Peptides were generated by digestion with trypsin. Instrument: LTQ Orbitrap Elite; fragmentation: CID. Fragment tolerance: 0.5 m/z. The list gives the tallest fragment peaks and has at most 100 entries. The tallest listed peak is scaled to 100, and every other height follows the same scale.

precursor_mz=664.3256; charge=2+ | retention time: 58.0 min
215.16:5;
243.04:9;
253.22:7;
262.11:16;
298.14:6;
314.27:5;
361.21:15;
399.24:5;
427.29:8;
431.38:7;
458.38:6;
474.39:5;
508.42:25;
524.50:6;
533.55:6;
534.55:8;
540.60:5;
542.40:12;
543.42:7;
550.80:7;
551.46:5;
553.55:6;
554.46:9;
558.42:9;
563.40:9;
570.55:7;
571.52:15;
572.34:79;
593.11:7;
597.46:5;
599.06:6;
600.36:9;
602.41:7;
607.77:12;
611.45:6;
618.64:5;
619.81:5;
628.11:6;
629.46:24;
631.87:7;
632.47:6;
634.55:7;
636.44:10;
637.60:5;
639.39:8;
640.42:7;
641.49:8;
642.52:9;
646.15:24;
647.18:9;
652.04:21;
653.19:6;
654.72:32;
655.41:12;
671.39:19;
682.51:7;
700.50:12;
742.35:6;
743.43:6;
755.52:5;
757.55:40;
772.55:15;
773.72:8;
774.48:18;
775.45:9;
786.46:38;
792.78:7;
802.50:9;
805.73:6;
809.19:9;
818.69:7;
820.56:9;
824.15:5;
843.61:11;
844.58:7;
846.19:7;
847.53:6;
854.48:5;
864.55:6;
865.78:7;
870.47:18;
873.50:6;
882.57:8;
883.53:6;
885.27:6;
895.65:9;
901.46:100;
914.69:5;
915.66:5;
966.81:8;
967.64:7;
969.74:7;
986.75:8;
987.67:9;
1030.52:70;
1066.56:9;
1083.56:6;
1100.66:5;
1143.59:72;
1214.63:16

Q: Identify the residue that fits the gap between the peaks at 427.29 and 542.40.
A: gap=115.11; residue=aspartate (D); residue mass=115.03

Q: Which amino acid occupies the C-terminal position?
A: It is arginine (R).

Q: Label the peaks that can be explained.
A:
262.11	y2
361.21	y3
399.24	a4
427.29	b4
508.42	y4
542.40	b5
572.34	y9++
607.77	y10++
639.39	b6-H2O
655.41	p-H2O++
671.39	y5
786.46	y6
802.50	b7-H2O
820.56	b7
901.46	y7
1030.52	y8
1066.56	b9
1143.59	y9
1214.63	y10

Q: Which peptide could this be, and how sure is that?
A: IALEDDYFVSR - 0.90

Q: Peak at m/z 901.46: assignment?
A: m/z 901.46 is due to y7, that is, the last 7 residues (DDYFVSR), charge 1+.

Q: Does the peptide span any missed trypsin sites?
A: The peptide contains none.